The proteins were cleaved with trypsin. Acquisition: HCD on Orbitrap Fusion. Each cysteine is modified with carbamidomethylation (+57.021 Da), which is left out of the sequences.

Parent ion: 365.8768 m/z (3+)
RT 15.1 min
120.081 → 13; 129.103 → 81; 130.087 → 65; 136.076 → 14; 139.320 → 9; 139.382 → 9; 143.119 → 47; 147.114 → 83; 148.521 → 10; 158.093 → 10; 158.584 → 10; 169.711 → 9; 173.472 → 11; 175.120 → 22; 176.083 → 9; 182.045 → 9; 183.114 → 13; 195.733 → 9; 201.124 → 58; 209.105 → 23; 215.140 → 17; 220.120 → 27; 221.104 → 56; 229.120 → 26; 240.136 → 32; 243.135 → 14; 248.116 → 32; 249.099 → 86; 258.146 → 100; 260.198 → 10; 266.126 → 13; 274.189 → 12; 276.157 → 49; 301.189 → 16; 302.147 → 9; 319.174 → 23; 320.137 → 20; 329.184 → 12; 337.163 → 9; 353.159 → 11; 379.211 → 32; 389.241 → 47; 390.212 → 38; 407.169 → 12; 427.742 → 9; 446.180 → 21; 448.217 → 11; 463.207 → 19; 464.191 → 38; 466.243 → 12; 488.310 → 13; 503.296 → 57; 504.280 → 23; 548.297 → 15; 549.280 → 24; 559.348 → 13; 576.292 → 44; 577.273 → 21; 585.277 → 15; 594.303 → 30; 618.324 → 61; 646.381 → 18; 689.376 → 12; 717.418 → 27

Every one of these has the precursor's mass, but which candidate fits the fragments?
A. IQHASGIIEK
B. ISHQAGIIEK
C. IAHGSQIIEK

(A)

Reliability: high, 99%
Explained peaks:
mz,ion
129.103,y1-H2O
130.087,y1-NH3
147.114,y1
258.146,y2-H2O
276.157,y2
329.184,internal ASGI
337.163,internal QHA
353.159,internal HASG
379.211,b3
389.241,y3
427.742,y8++
559.348,y5
576.292,b6-H2O
577.273,b6-NH3
594.303,b6
646.381,y6
689.376,b7-H2O
717.418,y7